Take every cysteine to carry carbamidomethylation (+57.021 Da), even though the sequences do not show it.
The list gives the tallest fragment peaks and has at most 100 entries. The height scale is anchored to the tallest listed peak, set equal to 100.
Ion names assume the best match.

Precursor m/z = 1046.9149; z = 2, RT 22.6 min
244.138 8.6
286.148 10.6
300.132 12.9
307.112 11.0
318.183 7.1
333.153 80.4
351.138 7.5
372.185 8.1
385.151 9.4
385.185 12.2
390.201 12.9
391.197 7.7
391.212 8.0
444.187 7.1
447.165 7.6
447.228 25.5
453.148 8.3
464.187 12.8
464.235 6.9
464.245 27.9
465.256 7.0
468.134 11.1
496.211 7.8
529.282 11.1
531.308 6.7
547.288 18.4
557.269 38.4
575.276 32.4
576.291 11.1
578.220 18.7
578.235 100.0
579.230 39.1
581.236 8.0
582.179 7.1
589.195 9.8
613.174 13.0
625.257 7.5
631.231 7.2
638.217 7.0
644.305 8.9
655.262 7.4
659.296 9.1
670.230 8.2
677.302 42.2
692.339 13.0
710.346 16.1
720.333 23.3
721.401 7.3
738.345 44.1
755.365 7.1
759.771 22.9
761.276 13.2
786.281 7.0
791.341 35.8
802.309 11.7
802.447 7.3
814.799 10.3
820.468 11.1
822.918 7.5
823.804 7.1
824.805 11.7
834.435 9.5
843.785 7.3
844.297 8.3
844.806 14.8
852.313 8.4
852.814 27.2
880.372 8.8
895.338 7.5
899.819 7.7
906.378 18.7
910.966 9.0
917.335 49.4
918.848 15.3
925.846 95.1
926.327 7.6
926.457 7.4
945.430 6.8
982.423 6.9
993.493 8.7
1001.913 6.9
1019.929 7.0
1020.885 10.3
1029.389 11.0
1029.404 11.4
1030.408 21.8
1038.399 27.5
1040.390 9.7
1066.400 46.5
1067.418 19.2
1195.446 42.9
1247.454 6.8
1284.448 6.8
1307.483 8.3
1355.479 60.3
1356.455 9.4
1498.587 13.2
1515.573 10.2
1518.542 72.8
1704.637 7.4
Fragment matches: 286.148 is y2-H2O | 318.183 is int. IFG | 333.153 is int. FGQ | 372.185 is b3-H2O | 390.201 is b3 | 447.165 is y3-NH3 | 447.228 is b4 | 464.187 is y3 | 547.288 is a5 | 557.269 is b5-H2O | 575.276 is b5 | 578.235 is y4 | 613.174 is int. YCEC | 659.296 is y5-H2O | 677.302 is y5 | 710.346 is a6 | 720.333 is b6-H2O | 738.345 is b6 | 759.771 is y11²⁺ | 791.341 is y6 | 814.799 is y12-H2O²⁺ | 823.804 is y12²⁺ | 852.313 is y13²⁺ | 880.372 is b7-H2O | 906.378 is y7 | 917.335 is y14-NH3²⁺ | 925.846 is y14²⁺ | 1038.399 is precursor-NH3²⁺ | 1066.400 is y8 | 1195.446 is y9 | 1284.448 is b10-H2O | 1355.479 is y10 | 1515.573 is b12 | 1518.542 is y11
ID: EIFGQYCECDNVNCER [high, 99%]
Calculated mass: 2091.8085 Da | Precursor mass error: +3.2 ppm | Intensity explained: 60% | Bonds covered: 12 of 15 | Source protein: Integrin beta-2 (Itgb2, P11835) | Location: 529-544 | Protein's organism: Mus musculus | Neutral mass: 2091.815 Da

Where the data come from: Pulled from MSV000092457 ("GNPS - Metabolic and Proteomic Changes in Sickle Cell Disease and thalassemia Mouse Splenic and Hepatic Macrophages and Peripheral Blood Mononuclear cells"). The origin of the sample is Mus musculus. The digest was prepared with trypsin. Instrument: timsTOF Pro 2.